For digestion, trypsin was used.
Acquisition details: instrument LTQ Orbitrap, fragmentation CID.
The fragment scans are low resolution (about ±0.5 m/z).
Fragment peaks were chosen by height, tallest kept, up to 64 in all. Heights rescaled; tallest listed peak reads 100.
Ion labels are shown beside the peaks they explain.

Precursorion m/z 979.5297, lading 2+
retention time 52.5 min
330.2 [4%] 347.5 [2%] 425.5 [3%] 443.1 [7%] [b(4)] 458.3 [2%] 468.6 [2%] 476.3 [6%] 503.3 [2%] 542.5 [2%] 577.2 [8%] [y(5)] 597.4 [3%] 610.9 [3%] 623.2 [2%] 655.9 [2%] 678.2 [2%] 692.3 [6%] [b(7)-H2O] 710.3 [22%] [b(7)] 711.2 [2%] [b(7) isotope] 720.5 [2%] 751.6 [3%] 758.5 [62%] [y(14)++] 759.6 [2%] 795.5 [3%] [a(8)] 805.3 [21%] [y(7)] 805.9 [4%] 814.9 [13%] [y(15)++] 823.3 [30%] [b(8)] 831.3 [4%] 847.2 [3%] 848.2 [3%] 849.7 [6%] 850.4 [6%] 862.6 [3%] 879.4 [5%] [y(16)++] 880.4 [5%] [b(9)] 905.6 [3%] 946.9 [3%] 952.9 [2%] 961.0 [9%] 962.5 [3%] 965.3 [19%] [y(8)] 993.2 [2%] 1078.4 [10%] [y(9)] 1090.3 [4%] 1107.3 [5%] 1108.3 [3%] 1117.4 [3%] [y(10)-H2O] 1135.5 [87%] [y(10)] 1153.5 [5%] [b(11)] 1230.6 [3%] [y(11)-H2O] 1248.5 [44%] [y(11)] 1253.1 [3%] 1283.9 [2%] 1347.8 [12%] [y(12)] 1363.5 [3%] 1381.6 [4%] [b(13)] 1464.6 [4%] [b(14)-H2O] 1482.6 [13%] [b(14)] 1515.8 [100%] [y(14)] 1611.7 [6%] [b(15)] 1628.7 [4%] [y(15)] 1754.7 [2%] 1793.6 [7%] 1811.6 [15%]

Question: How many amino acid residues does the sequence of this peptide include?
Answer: Peptide length = 18 residues.

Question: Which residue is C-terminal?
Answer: Lysine (K)

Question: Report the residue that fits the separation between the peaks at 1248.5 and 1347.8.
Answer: With a residue mass of 99.1, valine (V) matches the gap of 99.3.

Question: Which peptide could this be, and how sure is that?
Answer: SLEIPAVLGLC(+57.02)DITETVK, probability 99%

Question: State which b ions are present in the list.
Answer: b4, b7, b8, b9, b11, b13, b14 and b15.

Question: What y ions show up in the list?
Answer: y5, y7, y8, y9, y10, y11, y12, y14, y15 and y16.